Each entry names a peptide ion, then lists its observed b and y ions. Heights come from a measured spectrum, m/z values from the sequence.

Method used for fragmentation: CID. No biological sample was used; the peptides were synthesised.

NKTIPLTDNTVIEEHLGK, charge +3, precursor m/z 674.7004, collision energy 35
• (204.134 14) (y2)
• (227.642 7) (y4 2+)
• (229.142 2) (b4 2+)
• (243.145 72) (b2)
• (292.164 4) (y5 2+)
• (317.218 28) (y3)
• (334.211 2) (b6 2+)
• (344.193 43) (b3)
• (384.734 4) (b7 2+)
• (413.227 68) (y7 2+)
• (442.248 5) (b8 2+)
• (454.277 47) (y4)
• (457.277 215) (b4)
• (462.761 38) (y8 2+)
• (499.269 5) (b9 2+)
• (513.285 21) (y9 2+)
• (549.793 97) (b10 2+)
• (554.330 10) (b5)
• (570.306 50) (y10 2+)
• (583.320 84) (y5)
• (599.327 31) (b11 2+)
• (627.820 30) (y11 2+)
• (667.414 16) (b6)
• (678.344 4) (y12 2+)
• (712.362 158) (y6)
• (720.391 8) (b13 2+)
• (768.461 17) (b7)
• (783.412 1000) (y14 2+)
• (825.446 423) (y7)
• (839.954 364) (y15 2+)
• (853.441 20) (b15 2+)
• (883.488 36) (b8)
• (890.478 622) (y16 2+)
• (909.983 95) (b16 2+)
• (924.515 146) (y8)
• (938.494 39) (b17 2+)
• (954.525 4) (y17 2+)
• (997.531 18) (b9)
• (1025.563 30) (y9)
• (1098.579 36) (b10)
• (1139.605 17) (y10)
• (1197.647 37) (b11)
• (1254.632 14) (y11)
• (1310.731 5) (b12)
• (1355.680 9) (y12)
• (1468.764 2) (y13)
• (1565.817 4) (y14)
• (1568.817 2) (b14)

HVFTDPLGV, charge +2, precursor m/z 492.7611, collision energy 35
• (175.108 311) (y2)
• (237.135 4) (b2)
• (243.129 7) (b4 2+)
• (288.192 13) (y3)
• (349.169 108) (b6 2+)
• (384.203 32) (b3)
• (385.245 202) (y4)
• (405.711 283) (b7 2+)
• (434.222 819) (b8 2+)
• (485.251 13) (b4)
• (500.271 18) (y5)
• (600.278 218) (b5)
• (601.319 75) (y6)
• (697.330 103) (b6)
• (748.388 5) (y7)
• (810.414 1000) (b7)
• (847.456 1) (y8)
• (867.436 357) (b8)

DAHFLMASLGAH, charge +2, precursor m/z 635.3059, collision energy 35
• (187.071 3) (b2)
• (227.114 19) (y2)
• (278.148 10) (y6 2+)
• (284.135 75) (y3)
• (324.130 288) (b3)
• (358.165 4) (b6 2+)
• (393.684 5) (b7 2+)
• (397.219 70) (y4)
• (400.210 8) (y8 2+)
• (437.200 8) (b8 2+)
• (471.199 239) (b4)
• (484.251 172) (y5)
• (522.253 22) (b10 2+)
• (542.274 1000) (y10 2+)
• (555.289 245) (y6)
• (577.792 210) (y11 2+)
• (584.283 294) (b5)
• (686.329 426) (y7)
• (715.323 175) (b6)
• (786.360 168) (b7)
• (799.413 603) (y8)
• (873.392 68) (b8)
• (946.482 476) (y9)
• (986.476 29) (b9)
• (1043.498 84) (b10)
• (1083.540 10) (y10)
• (1114.535 171) (b11)
• (1154.578 1) (y11)

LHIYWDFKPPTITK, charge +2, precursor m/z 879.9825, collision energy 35
• (251.150 76) (b2)
• (361.245 26) (y3)
• (364.234 296) (b3)
• (462.292 19) (y4)
• (466.284 11) (y8 2+)
• (488.240 7) (b7 2+)
• (527.298 110) (b4)
• (552.287 14) (b8 2+)
• (559.345 50) (y5)
• (649.340 15) (b10 2+)
• (656.398 1000) (y6)
• (698.369 63) (y11 2+)
• (713.377 187) (b5)
• (754.911 329) (y12 2+)
• (756.406 55) (b12 2+)
• (784.493 178) (y7)
• (806.930 107) (b13 2+)
• (823.440 187) (y13 2+)
• (828.404 331) (b6)
• (931.561 387) (y8)
• (975.472 296) (b7)
• (1046.588 310) (y9)
• (1103.567 522) (b8)
• (1200.620 24) (b9)
• (1232.667 339) (y10)
• (1297.673 8) (b10)
• (1395.731 438) (y11)
• (1398.720 40) (b11)
• (1508.815 167) (y12)
• (1511.805 51) (b12)
• (1612.852 18) (b13)

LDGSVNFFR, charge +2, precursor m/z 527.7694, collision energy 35
• (175.119 69) (y1)
• (229.118 267) (b2)
• (286.140 56) (b3)
• (292.153 2) (y4 2+)
• (322.187 250) (y2)
• (373.172 83) (b4)
• (385.203 15) (y6 2+)
• (413.714 105) (y7 2+)
• (469.256 225) (y3)
• (471.227 50) (y8 2+)
• (472.240 134) (b5)
• (583.299 800) (y4)
• (586.283 51) (b6)
• (682.367 500) (y5)
• (733.352 38) (b7)
• (769.399 127) (y6)
• (826.421 1000) (y7)
• (880.420 32) (b8)
• (941.448 199) (y8)